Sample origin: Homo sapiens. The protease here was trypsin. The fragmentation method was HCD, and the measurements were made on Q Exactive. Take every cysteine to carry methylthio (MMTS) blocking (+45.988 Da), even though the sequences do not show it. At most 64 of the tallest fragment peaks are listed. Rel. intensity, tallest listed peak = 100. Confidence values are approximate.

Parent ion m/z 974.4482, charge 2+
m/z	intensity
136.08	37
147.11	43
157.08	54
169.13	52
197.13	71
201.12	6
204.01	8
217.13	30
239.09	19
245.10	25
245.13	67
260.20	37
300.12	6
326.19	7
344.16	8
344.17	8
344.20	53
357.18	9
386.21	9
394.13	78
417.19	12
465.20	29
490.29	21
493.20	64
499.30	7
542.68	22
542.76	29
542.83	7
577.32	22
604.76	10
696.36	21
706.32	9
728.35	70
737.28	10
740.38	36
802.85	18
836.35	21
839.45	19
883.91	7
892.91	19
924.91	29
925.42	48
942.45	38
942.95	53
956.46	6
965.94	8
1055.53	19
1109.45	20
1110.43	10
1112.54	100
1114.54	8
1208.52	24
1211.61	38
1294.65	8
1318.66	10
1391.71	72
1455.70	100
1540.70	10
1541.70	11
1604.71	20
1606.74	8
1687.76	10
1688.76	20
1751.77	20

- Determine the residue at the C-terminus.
  Residue: lysine (K).

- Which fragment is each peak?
  - y13, 1455.70
- y10, 1112.54
- int(PFC), 394.13
- y13-CH4SO, 1391.71
- b2, 197.13
- y13++, 728.35
- int(PF), 245.13
- b4, 493.20
- b3, 344.20
- prec-CH4SO++ M+1, 942.95
- a2, 169.13
- y16++ M+1, 925.42
- y1, 147.11
- y11, 1211.61
- prec-CH4SO++, 942.45
- y2, 260.20
- Y immonium, 136.08
- y6, 740.38
- int(PF-CO), 217.13
- a4, 465.20
- y16++, 924.91
- int(PM[+15.9949]), 245.10
- b11, 1208.52
- y5, 577.32
- y4, 490.29
- y13-CH4SO++, 696.36
- b7, 836.35
- b10, 1109.45
- y14, 1604.71
- y15, 1751.77
- y16-CH4SO++, 892.91
- y9, 1055.53
- y7, 839.45
- y14++, 802.85
- y14-CH4SO M+1, 1541.70
- b6, 737.28
- y15-CH4SO, 1687.76
- y14-CH4SO, 1540.70
- prec-NH3++, 965.94
- y12-CH4SO, 1294.65
- b3-H2O, 326.19

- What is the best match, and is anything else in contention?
  VPFCPM[+15.9949]VGSEVYSTEIK [0.99]

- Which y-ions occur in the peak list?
  y1, y2, y4, y5, y6, y7, y9, y10, y11, y13, y14, y15 and y16.

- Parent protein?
  RuvB-like 1 (RUVBL1, Q9Y265), residues 91 to 107.

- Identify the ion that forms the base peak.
  The ion observed at m/z 1455.70 is y13. It represents the last 13 residues (PMVGSEVYSTEIK), charge 1+.

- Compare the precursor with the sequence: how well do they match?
  Theoretical m/z = 974.4487, thus error = -0.5 ppm.